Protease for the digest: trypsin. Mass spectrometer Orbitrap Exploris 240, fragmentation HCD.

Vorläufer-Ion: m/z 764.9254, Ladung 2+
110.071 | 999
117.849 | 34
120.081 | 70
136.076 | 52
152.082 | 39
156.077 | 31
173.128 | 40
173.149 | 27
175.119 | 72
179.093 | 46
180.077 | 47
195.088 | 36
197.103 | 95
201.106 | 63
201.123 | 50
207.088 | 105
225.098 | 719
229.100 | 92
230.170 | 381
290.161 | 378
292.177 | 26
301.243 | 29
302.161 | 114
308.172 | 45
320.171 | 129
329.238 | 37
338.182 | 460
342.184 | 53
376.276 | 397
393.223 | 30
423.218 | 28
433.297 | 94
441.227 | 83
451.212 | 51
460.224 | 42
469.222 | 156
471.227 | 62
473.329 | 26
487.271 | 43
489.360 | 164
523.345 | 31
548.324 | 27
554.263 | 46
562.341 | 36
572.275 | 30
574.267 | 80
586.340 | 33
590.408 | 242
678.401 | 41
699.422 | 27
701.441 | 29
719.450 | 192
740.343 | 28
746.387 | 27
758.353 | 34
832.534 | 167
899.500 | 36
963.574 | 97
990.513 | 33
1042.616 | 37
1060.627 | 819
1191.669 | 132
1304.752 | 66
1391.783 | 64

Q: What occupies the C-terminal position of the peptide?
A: That is lysine (K).

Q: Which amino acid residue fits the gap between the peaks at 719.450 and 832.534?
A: It works out to 113.084, which fits leucine or isoleucine (L/I) (residue mass 113.084).

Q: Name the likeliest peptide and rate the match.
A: HSLMPMLETLK[TMT6plex]
Match probability: 0.99

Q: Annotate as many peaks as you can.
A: [(110.07, "imm H"), (173.13, "internal SL-CO"), (197.10, "a2"), (201.11, "internal MP-CO"), (201.12, "internal SL"), (207.09, "b2-H2O"), (225.10, "b2"), (229.10, "internal MP"), (230.17, "tag ion"), (320.17, "b3-H2O"), (338.18, "b3"), (342.18, "internal LMP"), (376.28, "y1"), (441.23, "a4"), (451.21, "b4-H2O"), (469.22, "b4"), (471.23, "internal PMLE"), (489.36, "y2"), (572.28, "internal PMLET"), (590.41, "y3"), (701.44, "y4-H2O"), (719.45, "y4"), (832.53, "y5"), (963.57, "y6"), (1042.62, "y7-H2O"), (1060.63, "y7"), (1191.67, "y8"), (1304.75, "y9"), (1391.78, "y10")]

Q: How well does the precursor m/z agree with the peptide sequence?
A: Expected m/z 764.9251; deviation +0.4 ppm.

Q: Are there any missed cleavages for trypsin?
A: No site was missed.